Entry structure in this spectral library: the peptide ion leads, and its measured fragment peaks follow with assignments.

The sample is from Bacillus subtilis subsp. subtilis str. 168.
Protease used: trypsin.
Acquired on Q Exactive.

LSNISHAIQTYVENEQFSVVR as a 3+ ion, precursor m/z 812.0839
136.076 [100.00](Y immonium) 1107.539 [47.80](y9)
978.497 [28.98](y8) 607.359 [27.49](y5)
1206.603 [27.39](y10) 175.119 [25.42](y1)
209.987 [24.17] 735.419 [24.07](y6)
460.289 [21.61](y4) 1065.567 [16.94](b10)
1047.558 [16.67](b10-H2O) 1090.515 [14.87](y9-NH3)
836.457 [14.03](b8) 274.187 [13.70](y2)
120.081 [13.67](F immonium) 964.517 [10.42](b9)
288.171 [9.77] 201.124 [9.59](b2)
315.166 [9.39](b3) 101.071 [9.35](Q immonium)
209.961 [9.08] 1089.532 [8.89](y9-H2O)
723.371 [8.74](b7) 864.456 [8.67](y7)
373.257 [6.12](y3) 1228.620 [5.98](b11)
237.122 [5.81] 837.475 [5.80]
173.129 [5.77](a2) 129.102 [5.52]
652.343 [5.13](b6) 1327.710 [4.74](b12)
355.124 [4.49] 119.050 [4.32]
147.113 [4.24] 1263.926 [4.09]
1308.659 [4.01] 235.145 [3.79]
110.072 [3.74](H immonium) 435.013 [3.66]
Reliability: 0.99